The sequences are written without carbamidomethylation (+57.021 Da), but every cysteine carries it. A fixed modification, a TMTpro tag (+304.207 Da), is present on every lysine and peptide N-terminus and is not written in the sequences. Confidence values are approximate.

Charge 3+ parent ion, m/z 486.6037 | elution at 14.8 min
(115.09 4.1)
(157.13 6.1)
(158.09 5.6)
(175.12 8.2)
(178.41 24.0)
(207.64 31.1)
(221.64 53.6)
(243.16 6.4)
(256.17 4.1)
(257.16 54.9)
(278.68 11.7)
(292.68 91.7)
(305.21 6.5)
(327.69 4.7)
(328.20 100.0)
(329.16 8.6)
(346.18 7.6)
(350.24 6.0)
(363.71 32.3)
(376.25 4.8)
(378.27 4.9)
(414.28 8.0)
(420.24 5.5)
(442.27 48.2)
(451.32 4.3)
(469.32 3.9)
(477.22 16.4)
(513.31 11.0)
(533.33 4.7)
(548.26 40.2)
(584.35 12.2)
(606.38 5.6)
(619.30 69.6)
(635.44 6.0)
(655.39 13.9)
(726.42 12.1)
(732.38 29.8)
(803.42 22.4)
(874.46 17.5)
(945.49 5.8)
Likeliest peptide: HAAAALAAMNGR
Probability correct: 0.99
Modified residues: only the fixed ones | Elemental formula: C55[13C]7H105N19[15N]2O17S | Precursor mass error: -0.1 ppm | Share of listed intensity explained: 84% | Backbone bonds with an ion: 10 of 11 | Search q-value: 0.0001 | Protein match: Cytotoxic granule associated RNA binding protein TIA1 (TIA1, P31483) | Organism: Homo sapiens | Precursor neutral mass: 1456.789 Da | Order not shown by the fragments: N10-G11
Interpreted peaks: 328.20 b4++; 292.68 b3++; 619.30 y6+; 257.16 b2++; 221.64 b1++; 442.27 b1+; 548.26 y5+; 363.71 b5++; 732.38 y7+; 803.42 y8+; 874.46 y9+; 477.22 y4+; 655.39 b4+; 584.35 b3+; 726.42 b5+; 513.31 b2+; 329.16 y3-NH3+; 175.12 y1+; 414.28 a1+; 346.18 y3+; 305.21 intact tag; 945.49 y10+; 158.09 y1-NH3+; 256.17 internal AAL

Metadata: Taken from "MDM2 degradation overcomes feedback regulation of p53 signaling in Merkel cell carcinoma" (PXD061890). The material is from Homo sapiens. The protein sample was treated with trypsin for digestion. Spectra were acquired by HCD fragmentation; the instrument was Orbitrap Fusion Lumos.